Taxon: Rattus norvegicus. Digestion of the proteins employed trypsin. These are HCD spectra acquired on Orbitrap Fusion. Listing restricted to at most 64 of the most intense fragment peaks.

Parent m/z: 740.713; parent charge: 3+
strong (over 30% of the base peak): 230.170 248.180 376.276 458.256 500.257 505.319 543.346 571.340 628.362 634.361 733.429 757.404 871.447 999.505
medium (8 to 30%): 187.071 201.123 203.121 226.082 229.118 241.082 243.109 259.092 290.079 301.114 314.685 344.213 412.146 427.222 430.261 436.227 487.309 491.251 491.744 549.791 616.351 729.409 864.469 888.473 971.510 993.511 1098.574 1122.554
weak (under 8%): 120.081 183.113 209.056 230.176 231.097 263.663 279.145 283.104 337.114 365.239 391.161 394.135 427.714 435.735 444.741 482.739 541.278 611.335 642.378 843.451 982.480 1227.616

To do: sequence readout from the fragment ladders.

The neutral mass of the precursor (m/z 740.713, 3+) is 2219.117 Da.

y ladder, read from the C-terminal end, beginning with water plus a proton (19.018):
y1 376.276: +357.258 = K(+229.16)
y2 505.319: +129.043 = E
y3 634.361: +129.042 = E
y4 733.429: +99.068 = V
y5 864.469: +131.040 = M
y6 993.511: +129.042 = E
y7 1122.554: +129.043 = E
Taking the last y ion from MH+ leaves 1097.57 = an open gap

For the b series, read from the N-terminus and start from a proton (1.007):
b(n) 344.213: +343.206 = possibly N, or G + G, after taking off the terminal +229.16
b(n) 458.256: +114.043 = N
b(n) 571.340: +113.084 = L/I
b(n) 628.362: +57.022 = G
b(n) 757.404: +129.042 = E
b(n) 871.447: +114.043 = N
b(n) 999.505: +128.058 = Q
b(n) 1098.574: +99.069 = V
b(n) 1227.616: +129.042 = E

Sequence with mass gaps: [gap 343.206]NLGENQVEEMVEEK[TMT6plex]. L stands for leucine or isoleucine, which have the same mass.

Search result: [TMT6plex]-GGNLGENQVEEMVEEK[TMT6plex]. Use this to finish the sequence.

343.206 Da is [TMT6plex]-GG, whose residues add up to 343.206.
Peptide mass: 2219.115 Da (calculated).

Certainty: 0.99
Explained peaks: 376.276 (y1 +K[TMT6plex]) | 505.319 (y2 +E) | 634.361 (y3 +E) | 733.429 (y4 +V) | 864.469 (y5 +M) | 993.511 (y6 +E) | 1122.554 (y7 +E) | 344.213 (b2 +[TMT6plex]-GG) | 458.256 (b3 +N) | 571.340 (b4 +L) | 628.362 (b5 +G) | 757.404 (b6 +E) | 871.447 (b7 +N) | 999.505 (b8 +Q) | 1098.574 (b9 +V) | 1227.616 (b10 +E) | 487.309 (y2-18) | 616.351 (y3-18) | 611.335 (b5-17) | 982.480 (b8-17) | 430.261 (a3) | 543.346 (a4) | 729.409 (a6) | 843.451 (a7) | 971.510 (a8) | 187.071 (int. GE) | 201.123 (int. VE-28) | 229.118 (int. VE) | 231.097 (int. EE-28) | 241.082 (int. EE-18) | 243.109 (int. NQ) | 259.092 (int. EE) | 283.104 (int. GEN-18) | 301.114 (int. GEN) | 230.170 (tag ion)